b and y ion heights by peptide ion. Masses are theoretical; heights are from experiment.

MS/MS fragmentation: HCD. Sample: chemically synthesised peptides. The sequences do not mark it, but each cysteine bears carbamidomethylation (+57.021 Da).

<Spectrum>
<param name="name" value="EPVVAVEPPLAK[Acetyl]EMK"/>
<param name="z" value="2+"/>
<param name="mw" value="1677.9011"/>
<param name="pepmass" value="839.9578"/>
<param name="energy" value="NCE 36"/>
<peaks>
<p moz="326.171" i="70" label="b3"/>
<p moz="425.239" i="60" label="b4"/>
<p moz="478.268" i="240" label="y8 2+"/>
<p moz="496.277" i="70" label="b5"/>
<p moz="577.301" i="180" label="y4"/>
<p moz="648.339" i="160" label="y5"/>
<p moz="858.475" i="160" label="y7"/>
<p moz="955.528" i="999" label="y8"/>
<p moz="1084.571" i="60" label="y9"/>
<p moz="1183.639" i="50" label="y10"/>
<p moz="1254.676" i="60" label="y11"/>
</peaks>
</Spectrum>

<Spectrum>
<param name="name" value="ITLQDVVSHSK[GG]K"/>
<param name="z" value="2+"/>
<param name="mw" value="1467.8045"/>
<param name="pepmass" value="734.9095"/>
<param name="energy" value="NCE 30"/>
<peaks>
<p moz="147.113" i="230" label="y1"/>
<p moz="215.139" i="519" label="b2"/>
<p moz="389.251" i="160" label="y2"/>
<p moz="476.283" i="380" label="y3"/>
<p moz="507.272" i="60" label="y8 2+"/>
<p moz="571.309" i="460" label="b5"/>
<p moz="613.342" i="280" label="y4"/>
<p moz="627.844" i="979" label="y10 2+"/>
<p moz="670.377" i="140" label="b6"/>
<p moz="678.367" i="999" label="y11 2+"/>
<p moz="700.374" i="799" label="y5"/>
<p moz="799.442" i="739" label="y6"/>
<p moz="898.510" i="400" label="y7"/>
<p moz="1013.537" i="999" label="y8"/>
<p moz="1141.596" i="490" label="y9"/>
<p moz="1254.680" i="250" label="y10"/>
<p moz="1355.728" i="60" label="y11"/>
</peaks>
</Spectrum>

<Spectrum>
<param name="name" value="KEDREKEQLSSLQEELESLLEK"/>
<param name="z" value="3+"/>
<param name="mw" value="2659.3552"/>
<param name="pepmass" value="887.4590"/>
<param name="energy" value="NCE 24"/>
<peaks>
<p moz="147.113" i="143" label="y1"/>
<p moz="258.145" i="143" label="b2"/>
<p moz="276.155" i="200" label="y2"/>
<p moz="389.239" i="171" label="y3"/>
<p moz="578.801" i="714" label="b9 2+"/>
<p moz="589.356" i="171" label="y5"/>
<p moz="622.318" i="514" label="b10 2+"/>
<p moz="665.833" i="485" label="b11 2+"/>
<p moz="718.398" i="200" label="y6"/>
<p moz="722.376" i="999" label="b12 2+"/>
<p moz="786.410" i="999" label="b6"/>
<p moz="850.926" i="657" label="b14 2+"/>
<p moz="915.453" i="542" label="b7"/>
<p moz="960.525" i="342" label="y8"/>
<p moz="971.989" i="285" label="b16 2+"/>
<p moz="1036.511" i="428" label="b17 2+"/>
<p moz="1089.567" i="342" label="y9"/>
<p moz="1193.111" i="314" label="b20 2+"/>
<p moz="1217.626" i="342" label="y10"/>
</peaks>
</Spectrum>

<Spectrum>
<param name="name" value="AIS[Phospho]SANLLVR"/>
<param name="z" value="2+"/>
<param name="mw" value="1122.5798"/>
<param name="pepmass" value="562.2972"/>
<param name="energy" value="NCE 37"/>
<peaks>
<p moz="175.119" i="829" label="y1"/>
<p moz="185.128" i="789" label="b2"/>
<p moz="274.187" i="490" label="y2"/>
<p moz="387.271" i="789" label="y3"/>
<p moz="500.355" i="569" label="y4"/>
<p moz="614.398" i="999" label="y5"/>
<p moz="685.436" i="599" label="y6"/>
<p moz="772.468" i="70" label="y7"/>
<p moz="939.466" i="80" label="y8"/>
</peaks>
</Spectrum>

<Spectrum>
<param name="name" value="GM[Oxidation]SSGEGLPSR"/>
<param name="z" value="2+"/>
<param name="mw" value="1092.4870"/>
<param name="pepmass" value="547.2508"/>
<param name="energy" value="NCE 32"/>
<peaks>
<p moz="175.119" i="70" label="y1"/>
<p moz="205.064" i="440" label="b2"/>
<p moz="262.151" i="40" label="y2"/>
<p moz="292.096" i="110" label="b3"/>
<p moz="359.204" i="769" label="y3"/>
<p moz="379.128" i="10" label="b4"/>
<p moz="472.288" i="60" label="y4"/>
<p moz="518.740" i="10" label="y10 2+"/>
<p moz="529.309" i="509" label="y5"/>
<p moz="658.352" i="150" label="y6"/>
<p moz="715.373" i="480" label="y7"/>
<p moz="735.298" i="20" label="b8"/>
<p moz="802.405" i="390" label="y8"/>
<p moz="889.437" i="999" label="y9"/>
</peaks>
</Spectrum>

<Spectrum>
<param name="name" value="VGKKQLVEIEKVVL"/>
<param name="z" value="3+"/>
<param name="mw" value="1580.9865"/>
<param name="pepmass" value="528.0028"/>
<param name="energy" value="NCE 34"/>
<peaks>
<p moz="132.102" i="460" label="y1"/>
<p moz="157.097" i="140" label="b2"/>
<p moz="231.170" i="410" label="y2"/>
<p moz="271.176" i="40" label="b5 2+"/>
<p moz="285.192" i="60" label="b3"/>
<p moz="327.719" i="220" label="b6 2+"/>
<p moz="330.239" i="20" label="y3"/>
<p moz="350.734" i="40" label="y6 2+"/>
<p moz="377.253" i="300" label="b7 2+"/>
<p moz="413.287" i="100" label="b4"/>
<p moz="441.774" i="170" label="b8 2+"/>
<p moz="458.334" i="180" label="y4"/>
<p moz="498.316" i="130" label="b9 2+"/>
<p moz="541.346" i="260" label="b5"/>
<p moz="562.837" i="190" label="b10 2+"/>
<p moz="587.376" i="270" label="y5"/>
<p moz="626.885" i="559" label="b11 2+"/>
<p moz="649.408" i="30" label="y11 2+"/>
<p moz="654.430" i="999" label="b6"/>
<p moz="676.419" i="599" label="b12 2+"/>
<p moz="700.460" i="160" label="y6"/>
<p moz="713.456" i="20" label="y12 2+"/>
<p moz="725.953" i="90" label="b13 2+"/>
<p moz="741.966" i="110" label="y13 2+"/>
<p moz="753.498" i="210" label="b7"/>
<p moz="829.503" i="210" label="y7"/>
<p moz="882.541" i="170" label="b8"/>
<p moz="928.571" i="30" label="y8"/>
<p moz="995.625" i="110" label="b9"/>
<p moz="1124.667" i="160" label="b10"/>
<p moz="1252.762" i="20" label="b11"/>
</peaks>
</Spectrum>

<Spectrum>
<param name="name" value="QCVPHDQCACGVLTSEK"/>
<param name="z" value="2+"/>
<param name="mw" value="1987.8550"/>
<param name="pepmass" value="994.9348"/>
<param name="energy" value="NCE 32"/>
<peaks>
<p moz="147.113" i="140" label="y1"/>
<p moz="276.155" i="130" label="y2"/>
<p moz="289.096" i="440" label="b2"/>
<p moz="363.187" i="300" label="y3"/>
<p moz="388.165" i="260" label="b3"/>
<p moz="464.235" i="380" label="y4"/>
<p moz="577.319" i="310" label="y5"/>
<p moz="657.245" i="70" label="b11 2+"/>
<p moz="676.388" i="40" label="y6"/>
<p moz="706.779" i="50" label="b12 2+"/>
<p moz="733.409" i="90" label="y7"/>
<p moz="737.304" i="40" label="b6"/>
<p moz="752.830" i="220" label="y13 2+"/>
<p moz="801.356" i="999" label="y14 2+"/>
<p moz="850.890" i="110" label="y15 2+"/>
<p moz="865.362" i="50" label="b7"/>
<p moz="893.440" i="100" label="y8"/>
<p moz="964.477" i="120" label="y9"/>
<p moz="1025.393" i="190" label="b8"/>
<p moz="1096.430" i="20" label="b9"/>
<p moz="1124.507" i="100" label="y10"/>
<p moz="1252.566" i="110" label="y11"/>
<p moz="1313.482" i="30" label="b11"/>
<p moz="1367.593" i="270" label="y12"/>
<p moz="1412.550" i="40" label="b12"/>
<p moz="1504.652" i="120" label="y13"/>
<p moz="1601.705" i="509" label="y14"/>
</peaks>
</Spectrum>

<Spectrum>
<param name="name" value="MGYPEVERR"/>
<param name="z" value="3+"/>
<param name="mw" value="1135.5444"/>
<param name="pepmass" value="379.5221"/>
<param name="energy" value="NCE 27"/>
<peaks>
<p moz="166.114" i="20" label="y2 2+"/>
<p moz="175.119" i="70" label="y1"/>
<p moz="189.069" i="30" label="b2"/>
<p moz="280.169" i="60" label="y4 2+"/>
<p moz="331.220" i="70" label="y2"/>
<p moz="344.690" i="20" label="y5 2+"/>
<p moz="393.217" i="619" label="y6 2+"/>
<p moz="474.749" i="140" label="y7 2+"/>
<p moz="503.259" i="999" label="y8 2+"/>
<p moz="559.331" i="10" label="y4"/>
<p moz="688.374" i="10" label="y5"/>
<p moz="785.426" i="30" label="y6"/>
</peaks>
</Spectrum>

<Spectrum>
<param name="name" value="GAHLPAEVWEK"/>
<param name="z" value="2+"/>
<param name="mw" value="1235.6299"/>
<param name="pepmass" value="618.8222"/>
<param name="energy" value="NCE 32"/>
<peaks>
<p moz="129.066" i="40" label="b2"/>
<p moz="147.113" i="60" label="y1"/>
<p moz="266.125" i="999" label="b3"/>
<p moz="276.155" i="60" label="y2"/>
<p moz="379.209" i="260" label="b4"/>
<p moz="429.721" i="10" label="y7 2+"/>
<p moz="462.235" i="180" label="y3"/>
<p moz="554.793" i="80" label="y9 2+"/>
<p moz="561.303" i="70" label="y4"/>
<p moz="676.341" i="30" label="b7"/>
<p moz="690.346" i="30" label="y5"/>
<p moz="761.383" i="30" label="y6"/>
<p moz="775.410" i="70" label="b8"/>
<p moz="858.436" i="819" label="y7"/>
<p moz="961.489" i="20" label="b9"/>
<p moz="971.520" i="140" label="y8"/>
<p moz="1090.532" i="20" label="b10"/>
<p moz="1108.579" i="10" label="y9"/>
</peaks>
</Spectrum>

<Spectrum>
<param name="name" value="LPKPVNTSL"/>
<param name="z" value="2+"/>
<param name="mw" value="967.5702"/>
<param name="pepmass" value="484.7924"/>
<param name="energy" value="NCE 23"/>
<peaks>
<p moz="132.102" i="320" label="y1"/>
<p moz="211.144" i="160" label="b2"/>
<p moz="219.134" i="559" label="y2"/>
<p moz="320.182" i="90" label="y3"/>
<p moz="339.239" i="160" label="b3"/>
<p moz="375.729" i="110" label="b7 2+"/>
<p moz="419.245" i="480" label="b8 2+"/>
<p moz="428.250" i="999" label="y8 2+"/>
<p moz="434.225" i="50" label="y4"/>
<p moz="535.360" i="130" label="b5"/>
<p moz="630.346" i="180" label="y6"/>
<p moz="649.403" i="210" label="b6"/>
<p moz="750.451" i="480" label="b7"/>
<p moz="758.441" i="260" label="y7"/>
<p moz="837.483" i="350" label="b8"/>
<p moz="855.493" i="649" label="y8"/>
</peaks>
</Spectrum>

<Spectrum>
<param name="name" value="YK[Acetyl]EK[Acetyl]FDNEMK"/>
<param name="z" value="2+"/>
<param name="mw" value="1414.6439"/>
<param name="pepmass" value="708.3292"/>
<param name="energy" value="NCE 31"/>
<peaks>
<p moz="147.113" i="120" label="y1"/>
<p moz="278.153" i="220" label="y2"/>
<p moz="334.176" i="559" label="b2"/>
<p moz="407.196" i="50" label="y3"/>
<p moz="463.219" i="190" label="b3"/>
<p moz="477.223" i="20" label="y7 2+"/>
<p moz="521.239" i="230" label="y4"/>
<p moz="569.756" i="20" label="b8 2+"/>
<p moz="626.798" i="240" label="y9 2+"/>
<p moz="633.324" i="90" label="b4"/>
<p moz="636.266" i="230" label="y5"/>
<p moz="780.393" i="30" label="b5"/>
<p moz="783.334" i="450" label="y6"/>
<p moz="895.420" i="20" label="b6"/>
<p moz="953.440" i="420" label="y7"/>
<p moz="1009.463" i="20" label="b7"/>
<p moz="1082.482" i="999" label="y8"/>
<p moz="1138.505" i="30" label="b8"/>
<p moz="1252.588" i="110" label="y9"/>
</peaks>
</Spectrum>

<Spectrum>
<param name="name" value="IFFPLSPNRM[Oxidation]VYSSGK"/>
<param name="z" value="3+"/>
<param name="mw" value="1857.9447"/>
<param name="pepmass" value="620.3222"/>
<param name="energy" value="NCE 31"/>
<peaks>
<p moz="147.113" i="50" label="y1"/>
<p moz="204.134" i="80" label="y2"/>
<p moz="261.160" i="659" label="b2"/>
<p moz="291.166" i="110" label="y3"/>
<p moz="378.198" i="120" label="y4"/>
<p moz="408.228" i="40" label="b3"/>
<p moz="541.262" i="70" label="y5"/>
<p moz="577.785" i="80" label="y10 2+"/>
<p moz="621.301" i="260" label="y11 2+"/>
<p moz="677.843" i="190" label="y12 2+"/>
<p moz="726.369" i="999" label="y13 2+"/>
<p moz="799.903" i="519" label="y14 2+"/>
<p moz="873.438" i="90" label="y15 2+"/>
<p moz="1154.562" i="50" label="y10"/>
<p moz="1241.594" i="50" label="y11"/>
<p moz="1451.731" i="10" label="y13"/>
</peaks>
</Spectrum>